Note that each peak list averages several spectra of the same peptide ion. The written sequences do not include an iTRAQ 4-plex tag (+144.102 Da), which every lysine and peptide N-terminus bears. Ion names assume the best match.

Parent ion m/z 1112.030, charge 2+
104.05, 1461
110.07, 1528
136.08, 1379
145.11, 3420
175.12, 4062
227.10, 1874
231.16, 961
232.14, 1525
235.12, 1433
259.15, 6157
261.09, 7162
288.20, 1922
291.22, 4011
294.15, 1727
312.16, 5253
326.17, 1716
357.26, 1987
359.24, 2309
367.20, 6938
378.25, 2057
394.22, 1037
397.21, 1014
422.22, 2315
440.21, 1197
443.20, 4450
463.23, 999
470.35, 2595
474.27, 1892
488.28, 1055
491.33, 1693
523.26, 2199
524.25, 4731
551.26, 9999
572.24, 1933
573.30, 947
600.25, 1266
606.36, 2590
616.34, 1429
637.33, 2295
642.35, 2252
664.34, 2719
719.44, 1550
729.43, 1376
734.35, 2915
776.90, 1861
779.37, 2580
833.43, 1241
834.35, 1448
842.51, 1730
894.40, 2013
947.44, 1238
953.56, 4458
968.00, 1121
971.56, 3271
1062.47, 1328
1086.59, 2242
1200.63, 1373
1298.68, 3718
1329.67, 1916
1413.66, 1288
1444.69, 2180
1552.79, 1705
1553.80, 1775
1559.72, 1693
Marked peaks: 175.12 y_1; 288.20 y_2; 359.24 y_3; 488.28 y_4; 616.34 y_5; 729.43 y_6; 842.51 y_7; 971.56 y_8; 1086.59 y_9; 1200.63 y_10; 1329.67 y_11; 1444.69 y_12; 1559.72 y_13; 259.15 b_1; 422.22 b_2; 551.26 b_3; 664.34 b_4; 779.37 b_5; 894.40 b_6; 231.16 a_1; 394.22 a_2; 523.26 a_3; 136.08 Y immonium; 145.11 cleaved tag
Putative IDs:
1. NYEIDDENDELLQEAIR 0.99
Elemental formula: C91[13C]3H147N24[15N]O37 | Matched intensity: 39% | Stretches of unproven order: none

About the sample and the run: Biological source: Plasmodium falciparum. The fragments were produced by HCD.